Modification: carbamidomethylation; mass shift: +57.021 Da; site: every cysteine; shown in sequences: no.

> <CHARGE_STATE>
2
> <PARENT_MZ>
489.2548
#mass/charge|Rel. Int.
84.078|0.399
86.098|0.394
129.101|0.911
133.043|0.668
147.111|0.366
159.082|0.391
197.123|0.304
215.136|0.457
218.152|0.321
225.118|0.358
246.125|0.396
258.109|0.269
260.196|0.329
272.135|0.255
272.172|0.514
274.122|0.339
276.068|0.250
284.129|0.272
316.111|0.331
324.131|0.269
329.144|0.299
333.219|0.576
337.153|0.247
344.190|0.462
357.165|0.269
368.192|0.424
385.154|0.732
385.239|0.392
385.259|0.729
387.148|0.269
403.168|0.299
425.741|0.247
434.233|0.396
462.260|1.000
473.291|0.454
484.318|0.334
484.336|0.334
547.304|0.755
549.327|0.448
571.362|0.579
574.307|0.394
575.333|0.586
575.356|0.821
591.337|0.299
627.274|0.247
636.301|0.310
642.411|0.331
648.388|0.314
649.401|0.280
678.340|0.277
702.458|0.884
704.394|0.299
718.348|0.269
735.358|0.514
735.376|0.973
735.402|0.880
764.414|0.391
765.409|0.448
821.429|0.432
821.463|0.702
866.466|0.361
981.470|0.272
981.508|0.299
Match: ELCLESVK [high, 98%]
Modifications: only the fixed ones; Elemental formula: C41H72N10O15S; Monoisotopic mass: 976.4899 Da; Precursor mass error: +5.2 ppm; Protein match: Breast cancer metastasis-suppressor 1-like protein (BRMS1L, Q5PSV4); Position in protein: 125-132; Organism: Homo sapiens
Ions assigned: imm. L/I = 86.098 | imm. C(cam) = 133.043 | y3 = 333.219 | y6^2 = 368.192 | b3-H2O = 385.154 | b3 = 403.168 | y4 = 462.260 | y6-NH3 = 718.348 | y6 = 735.376

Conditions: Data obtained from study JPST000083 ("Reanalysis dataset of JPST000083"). The sample material stems from Homo sapiens. The sample: strain: 414C2 induced pluripotent stem cell line; material: cells. Proteins were digested with trypsin. What were the spectra measured on? TripleTOF 5600.